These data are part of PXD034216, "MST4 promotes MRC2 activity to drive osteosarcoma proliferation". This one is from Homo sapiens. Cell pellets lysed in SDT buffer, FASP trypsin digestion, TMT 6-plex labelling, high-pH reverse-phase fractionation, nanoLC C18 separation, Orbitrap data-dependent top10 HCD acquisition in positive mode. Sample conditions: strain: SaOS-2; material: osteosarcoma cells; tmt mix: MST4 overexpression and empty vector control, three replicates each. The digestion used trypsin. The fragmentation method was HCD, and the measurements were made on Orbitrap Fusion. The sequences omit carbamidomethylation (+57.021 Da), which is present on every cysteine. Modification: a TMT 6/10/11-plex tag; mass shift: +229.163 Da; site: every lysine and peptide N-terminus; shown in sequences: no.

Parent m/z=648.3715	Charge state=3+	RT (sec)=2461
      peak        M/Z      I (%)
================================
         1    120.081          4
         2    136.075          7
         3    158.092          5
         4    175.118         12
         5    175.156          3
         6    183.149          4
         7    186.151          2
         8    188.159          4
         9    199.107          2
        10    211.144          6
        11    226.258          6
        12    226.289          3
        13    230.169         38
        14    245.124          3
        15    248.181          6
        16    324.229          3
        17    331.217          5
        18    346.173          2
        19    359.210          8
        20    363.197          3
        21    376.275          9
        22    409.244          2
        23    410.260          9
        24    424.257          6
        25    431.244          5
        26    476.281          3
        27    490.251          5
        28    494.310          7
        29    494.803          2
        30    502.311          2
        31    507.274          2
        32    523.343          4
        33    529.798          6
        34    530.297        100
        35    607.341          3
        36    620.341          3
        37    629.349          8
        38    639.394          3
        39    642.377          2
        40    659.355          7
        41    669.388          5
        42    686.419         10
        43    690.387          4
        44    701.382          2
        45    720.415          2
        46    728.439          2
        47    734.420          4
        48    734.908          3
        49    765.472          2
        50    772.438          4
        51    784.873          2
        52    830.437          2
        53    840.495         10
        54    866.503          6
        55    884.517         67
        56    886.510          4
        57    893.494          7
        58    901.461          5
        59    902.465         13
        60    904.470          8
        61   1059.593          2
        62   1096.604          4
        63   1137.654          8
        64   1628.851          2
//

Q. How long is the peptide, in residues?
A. 13 amino acid residues.

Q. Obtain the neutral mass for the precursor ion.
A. Neutral mass = 3 × (m/z − 1.00728) = 1942.093 Da.

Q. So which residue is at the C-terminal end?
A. Arginine, i.e. R.

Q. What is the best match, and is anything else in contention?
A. EMKPDPTPLLTSR
Match confidence: 99%

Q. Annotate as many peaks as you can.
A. 158.092 is y1-17, 175.118 is y1, 183.149 is int PL-28, 199.107 is int PT, 211.144 is int PL, 230.169 is cleaved tag, 245.124 is y2-17, 324.229 is int PLL, 331.217 is a1, 346.173 is y3-17, 359.210 is b1, 363.197 is y3, 409.244 is int PTPL, 424.257 is b3^2, 476.281 is y4, 490.251 is b2, 530.297 is b5^2, 620.341 is b7-18^2, 629.349 is b7^2, 642.377 is precursor-18^3, 669.388 is y6-17, 686.419 is y6, 701.382 is int MKPD, 734.420 is b9^2, 866.503 is y8-18, 884.517 is y8, 1059.593 is b5, 1096.604 is y10

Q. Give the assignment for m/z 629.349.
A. m/z 629.349 corresponds to b7^2, i.e. the first 7 residues (EMKPDPT), charge 2+.

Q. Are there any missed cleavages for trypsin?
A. Missed cleavages: none.

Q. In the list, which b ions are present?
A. b1, b2, b3, b5, b7 and b9.